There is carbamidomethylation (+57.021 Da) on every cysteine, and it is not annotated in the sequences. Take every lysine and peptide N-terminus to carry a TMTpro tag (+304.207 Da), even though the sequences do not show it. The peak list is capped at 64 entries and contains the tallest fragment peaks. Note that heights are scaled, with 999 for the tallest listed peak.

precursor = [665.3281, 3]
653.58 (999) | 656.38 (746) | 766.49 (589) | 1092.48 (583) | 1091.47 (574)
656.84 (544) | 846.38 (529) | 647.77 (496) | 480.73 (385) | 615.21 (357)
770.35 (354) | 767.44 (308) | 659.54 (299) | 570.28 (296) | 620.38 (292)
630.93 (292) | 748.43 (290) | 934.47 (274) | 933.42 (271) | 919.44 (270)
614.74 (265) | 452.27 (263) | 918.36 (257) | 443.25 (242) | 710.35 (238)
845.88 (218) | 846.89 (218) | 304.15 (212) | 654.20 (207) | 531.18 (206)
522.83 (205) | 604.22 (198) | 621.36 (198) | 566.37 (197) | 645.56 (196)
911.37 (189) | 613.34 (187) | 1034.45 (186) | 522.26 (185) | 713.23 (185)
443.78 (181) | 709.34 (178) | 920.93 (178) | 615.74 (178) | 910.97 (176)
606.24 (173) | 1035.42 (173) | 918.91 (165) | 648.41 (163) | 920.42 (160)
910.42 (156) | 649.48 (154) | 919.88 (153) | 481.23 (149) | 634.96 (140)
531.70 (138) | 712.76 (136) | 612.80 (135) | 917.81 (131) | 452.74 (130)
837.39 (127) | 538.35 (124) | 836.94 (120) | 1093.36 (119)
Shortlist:
1) FNLSHGTYAEHEER, 0.99
Elemental formula: C81[13C]7H129N23[15N]2O28
Monoisotopic mass: 1992.9614 Da
Precursor error: +0.5 ppm
Intensity explained: 35%
Cleavages seen: 11 of 13
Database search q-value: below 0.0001
Residues whose order the peaks leave open: L3-S4, H11-E12
Peaks accounted for: 766.49 (b4), 1091.47 (y9), 846.38 (b12 2+), 480.73 (b6 2+), 615.21 (y10 2+), 770.35 (y6), 767.44 (b4 13C), 659.54 (precursor-H2O 3+), 570.28 (y4), 748.43 (b4-H2O), 933.42 (y7), 452.27 (b1), 304.15 (y2), 566.37 (b2), 1034.45 (y8), 648.41 (b9 2+), 910.42 (b13 2+), 612.80 (b8 2+), 538.35 (a2), 836.94 (b12-H2O 2+)

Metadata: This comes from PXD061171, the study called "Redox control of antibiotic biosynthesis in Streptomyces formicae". The sample was prepared from Streptomyces formicae. Sample details: material: whole-cell biomass; medium: SFM agar; time: 5 days growth. Proteins were proteolysed with trypsin. Tandem mass spectra were obtained on Orbitrap Eclipse by means of CID fragmentation. Fragments were measured at unit resolution, so match them within 0.5 m/z.